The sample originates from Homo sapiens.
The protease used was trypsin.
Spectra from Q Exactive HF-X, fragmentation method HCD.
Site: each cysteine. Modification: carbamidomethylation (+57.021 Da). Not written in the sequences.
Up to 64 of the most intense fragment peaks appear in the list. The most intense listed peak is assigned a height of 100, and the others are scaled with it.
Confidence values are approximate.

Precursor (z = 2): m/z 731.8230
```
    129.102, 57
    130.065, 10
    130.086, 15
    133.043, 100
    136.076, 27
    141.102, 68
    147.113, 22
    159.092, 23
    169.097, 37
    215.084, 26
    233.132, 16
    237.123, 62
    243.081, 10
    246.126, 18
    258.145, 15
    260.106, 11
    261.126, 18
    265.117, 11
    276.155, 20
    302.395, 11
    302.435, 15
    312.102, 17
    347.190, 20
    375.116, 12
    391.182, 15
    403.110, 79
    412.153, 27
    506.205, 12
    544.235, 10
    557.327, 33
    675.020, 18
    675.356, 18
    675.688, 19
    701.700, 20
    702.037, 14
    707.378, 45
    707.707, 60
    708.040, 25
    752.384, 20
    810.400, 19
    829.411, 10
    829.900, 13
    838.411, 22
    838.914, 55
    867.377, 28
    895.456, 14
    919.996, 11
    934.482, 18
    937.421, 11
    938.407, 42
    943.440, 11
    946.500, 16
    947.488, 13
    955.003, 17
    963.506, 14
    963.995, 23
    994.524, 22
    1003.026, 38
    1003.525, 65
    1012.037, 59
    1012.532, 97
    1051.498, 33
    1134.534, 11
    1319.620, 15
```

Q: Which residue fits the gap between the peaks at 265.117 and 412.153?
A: For a gap of 147.036, the match is methionine (M) with oxidation, with residue mass 147.035.

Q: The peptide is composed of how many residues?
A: Length: 12 residues.

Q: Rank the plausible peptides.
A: TYM(ox)LAFDVN(deam)DEK [high, 99%]

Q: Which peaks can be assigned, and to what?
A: y1+ 147.113, y2+ 276.155, y3+ 391.182, y4+ 506.205, y7+ 867.377, y8+ 938.407, y9+ 1051.498, b2+ 265.117, b3+ 412.153, y1-H2O+ 129.102, y1-NH3+ 130.086, y2-H2O+ 258.145, y10-CH4SO+ 1134.534, a2+ 237.123, imm. Y 136.076

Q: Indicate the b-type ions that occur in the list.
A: b2 and b3.

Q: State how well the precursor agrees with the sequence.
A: Since the calculated m/z is 731.8240, the error works out to -1.3 ppm.

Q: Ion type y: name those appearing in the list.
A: y1, y2, y3, y4, y7, y8 and y9.

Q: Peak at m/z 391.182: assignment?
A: The ion observed at m/z 391.182 is y3+. It represents the last 3 residues (DEK), charge 1+.